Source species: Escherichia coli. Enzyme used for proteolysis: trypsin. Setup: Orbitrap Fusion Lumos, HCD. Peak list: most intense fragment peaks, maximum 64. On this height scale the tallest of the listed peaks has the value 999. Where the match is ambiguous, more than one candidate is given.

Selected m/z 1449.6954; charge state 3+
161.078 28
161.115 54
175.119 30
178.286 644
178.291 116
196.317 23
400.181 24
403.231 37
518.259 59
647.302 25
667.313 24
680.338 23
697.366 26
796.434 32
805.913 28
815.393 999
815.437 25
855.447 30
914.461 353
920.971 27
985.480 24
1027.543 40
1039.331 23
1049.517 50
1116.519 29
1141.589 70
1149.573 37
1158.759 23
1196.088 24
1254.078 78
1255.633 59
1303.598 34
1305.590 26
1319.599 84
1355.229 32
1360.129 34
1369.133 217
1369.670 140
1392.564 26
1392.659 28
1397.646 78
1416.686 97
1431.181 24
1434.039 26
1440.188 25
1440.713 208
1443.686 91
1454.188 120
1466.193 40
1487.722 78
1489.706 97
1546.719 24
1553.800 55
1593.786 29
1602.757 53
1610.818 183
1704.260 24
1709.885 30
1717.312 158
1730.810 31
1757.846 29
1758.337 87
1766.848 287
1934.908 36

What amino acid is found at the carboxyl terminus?
Residue: arginine (R).

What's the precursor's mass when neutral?
4346.064 Da, where the mass equals 3 times (m/z − 1.00728).

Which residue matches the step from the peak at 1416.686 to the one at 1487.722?
Observed 71.036, residue mass 71.037, matched to alanine (A).

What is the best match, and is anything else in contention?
{"IVEDMASGLSHYLADQGFDSLQEMVGLANNNIVPAEDLDR": "99%"}

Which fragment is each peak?
175.12 y1; 403.23 y3; 518.26 y4; 647.30 y5; 805.91 y15^2; 815.39 y7; 855.45 y16^2; 914.46 y8; 920.97 y17^2; 985.48 y18^2; 1027.54 y9; 1049.52 y19^2; 1116.52 b21-H2O^2; 1141.59 y10; 1149.57 y21^2; 1254.08 b23^2; 1255.63 y11; 1303.60 b12; 1319.60 b24^2; 1360.13 b25-H2O^2; 1369.13 b25^2; 1369.67 y12; 1397.65 b26^2; 1416.69 b13; 1440.71 y13; 1443.69 precursor-H2O^3; 1454.19 b27^2; 1466.19 y27^2; 1487.72 b14; 1489.71 b28^2; 1546.72 b29^2; 1553.80 y14; 1593.79 y15-NH3; 1602.76 b15; 1610.82 y15; 1709.89 y16; 1717.31 b32^2; 1730.81 b16; 1757.85 b33-H2O^2; 1758.34 b33-NH3^2; 1766.85 b33^2; 1934.91 b18

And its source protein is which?
NAD-dependent dihydropyrimidine dehydrogenase subunit PreA (preA, Q8X643), residues 292 to 331.

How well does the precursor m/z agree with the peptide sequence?
+4.0 ppm, based on a calculated m/z of 1449.6896.

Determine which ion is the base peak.
The ion observed at m/z 815.393 is y7. It represents the last 7 residues (PAEDLDR), charge 1+.